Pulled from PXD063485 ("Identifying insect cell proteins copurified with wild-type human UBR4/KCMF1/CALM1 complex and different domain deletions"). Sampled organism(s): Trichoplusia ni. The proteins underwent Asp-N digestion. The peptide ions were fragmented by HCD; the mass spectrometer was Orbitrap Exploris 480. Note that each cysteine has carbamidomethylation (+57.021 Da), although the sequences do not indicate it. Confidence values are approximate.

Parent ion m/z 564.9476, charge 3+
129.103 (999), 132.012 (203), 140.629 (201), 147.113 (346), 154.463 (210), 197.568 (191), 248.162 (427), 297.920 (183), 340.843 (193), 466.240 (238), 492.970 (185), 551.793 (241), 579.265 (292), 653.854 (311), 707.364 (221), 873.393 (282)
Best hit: DGSQIKDEIKSEDTK
Confidence: 0.90
PTMs: none
Precursor error: -0.2 ppm
Order not shown by the fragments: D1-E8, S11-D13
Assigned peaks: 129.103 y(1)-H2O+, 147.113 y(1)+, 248.162 y(2)+, 466.240 y(8)-H2O++, 579.265 y(5)+, 707.364 y(6)+, 873.393 b(8)+